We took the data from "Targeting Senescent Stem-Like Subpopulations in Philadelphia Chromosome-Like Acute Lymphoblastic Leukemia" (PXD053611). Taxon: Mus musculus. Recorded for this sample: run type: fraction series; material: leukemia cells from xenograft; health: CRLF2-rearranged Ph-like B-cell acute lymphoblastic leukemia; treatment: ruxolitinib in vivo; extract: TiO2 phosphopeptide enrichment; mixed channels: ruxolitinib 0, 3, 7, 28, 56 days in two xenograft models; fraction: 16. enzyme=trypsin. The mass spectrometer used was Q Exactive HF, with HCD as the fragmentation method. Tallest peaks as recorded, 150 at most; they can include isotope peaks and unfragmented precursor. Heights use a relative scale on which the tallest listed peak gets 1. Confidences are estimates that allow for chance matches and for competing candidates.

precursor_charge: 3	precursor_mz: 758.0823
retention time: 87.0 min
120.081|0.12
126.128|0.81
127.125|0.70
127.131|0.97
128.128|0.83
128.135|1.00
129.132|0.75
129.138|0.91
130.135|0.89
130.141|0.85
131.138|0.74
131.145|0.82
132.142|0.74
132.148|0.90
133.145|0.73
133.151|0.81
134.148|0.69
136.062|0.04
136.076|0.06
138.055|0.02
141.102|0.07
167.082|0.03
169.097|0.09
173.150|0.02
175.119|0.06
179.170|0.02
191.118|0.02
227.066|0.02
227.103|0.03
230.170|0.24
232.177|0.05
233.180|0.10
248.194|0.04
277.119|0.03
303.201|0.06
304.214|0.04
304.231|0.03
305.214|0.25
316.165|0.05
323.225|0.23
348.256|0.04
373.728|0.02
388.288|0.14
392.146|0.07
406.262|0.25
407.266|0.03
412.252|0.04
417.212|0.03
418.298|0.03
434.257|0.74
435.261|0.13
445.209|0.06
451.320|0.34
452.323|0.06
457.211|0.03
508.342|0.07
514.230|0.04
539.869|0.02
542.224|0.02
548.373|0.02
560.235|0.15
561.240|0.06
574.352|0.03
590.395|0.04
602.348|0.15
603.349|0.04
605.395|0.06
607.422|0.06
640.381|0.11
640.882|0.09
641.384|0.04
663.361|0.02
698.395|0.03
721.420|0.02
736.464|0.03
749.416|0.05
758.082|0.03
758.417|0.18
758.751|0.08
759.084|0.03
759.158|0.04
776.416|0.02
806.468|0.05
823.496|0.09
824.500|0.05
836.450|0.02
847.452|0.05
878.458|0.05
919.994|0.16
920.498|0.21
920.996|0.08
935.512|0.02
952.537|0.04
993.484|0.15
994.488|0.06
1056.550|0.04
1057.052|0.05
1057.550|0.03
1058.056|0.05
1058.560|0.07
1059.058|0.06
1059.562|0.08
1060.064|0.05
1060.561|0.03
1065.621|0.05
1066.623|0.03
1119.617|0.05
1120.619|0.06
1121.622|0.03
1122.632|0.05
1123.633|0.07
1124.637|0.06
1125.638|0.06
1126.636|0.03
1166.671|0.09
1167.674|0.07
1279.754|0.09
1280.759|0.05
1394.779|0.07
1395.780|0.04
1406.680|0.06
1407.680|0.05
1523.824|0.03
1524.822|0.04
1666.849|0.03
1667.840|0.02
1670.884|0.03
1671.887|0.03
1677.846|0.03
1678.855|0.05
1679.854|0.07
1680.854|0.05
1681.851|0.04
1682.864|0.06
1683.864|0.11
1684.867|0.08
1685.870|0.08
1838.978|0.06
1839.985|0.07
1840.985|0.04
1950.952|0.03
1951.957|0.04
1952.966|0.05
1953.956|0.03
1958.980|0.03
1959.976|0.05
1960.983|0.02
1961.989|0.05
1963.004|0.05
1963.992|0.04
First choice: (+304.21)-EPAFEDITLESERK(+304.21) (near certain, 99%)
Modifications: a TMTpro tag on the N-terminus and a TMTpro tag on K14
Calculated mass: 2271.2244 Da
Matched intensity: 82%
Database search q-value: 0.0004
Taxon: Mus musculus
Observed mass: 2271.225 Da
Residues whose order the peaks leave open: P2-A3
Peak assignments:
immonium F: 120.081
reporter ion: 126.128
reporter ion: 127.125
reporter ion: 127.131
reporter ion: 128.128
reporter ion: 128.135
reporter ion: 129.132
reporter ion: 129.138
reporter ion: 130.135
reporter ion: 130.141
reporter ion: 131.138
reporter ion: 131.145
reporter ion: 132.142
reporter ion: 132.148
reporter ion: 133.145
reporter ion: 133.151
reporter ion: 134.148
internal PA-CO: 141.102
internal PA: 169.097
internal FE: 277.119
y2^2: 304.214
tag ion: 305.214
internal PAF: 316.165
internal FED: 392.146
a1: 406.262
a1 isotope: 407.266
y4^2: 412.252
b1: 434.257
b1 isotope: 435.261
internal PAFE: 445.209
y1: 451.320
y1 isotope: 452.323
internal PAFED: 560.235
internal PAFED isotope: 561.240
a3: 574.352
y2-NH3: 590.395
b3: 602.348
b3 isotope: 603.349
y2: 607.422
y8^2: 640.381
y8^2 isotope: 640.882
y8^2 2nd isotope: 641.384
a4: 721.420
y3: 736.464
b4: 749.416
precursor^3: 758.082
y4-NH3: 806.468
y4: 823.496
y4 isotope: 824.500
b5: 878.458
y13^2: 919.994
y13^2 isotope: 920.498
y13^2 2nd isotope: 920.996
y5-NH3: 935.512
y5: 952.537
b6: 993.484
b6 isotope: 994.488
y6: 1065.621
y6 isotope: 1066.623
y7: 1166.671
y7 isotope: 1167.674
y8: 1279.754
y8 isotope: 1280.759
y9: 1394.779
y9 isotope: 1395.780
y10: 1523.824
y10 isotope: 1524.822
y11: 1670.884
y11 isotope: 1671.887
y13: 1838.978
y13 isotope: 1839.985
y13 2nd isotope: 1840.985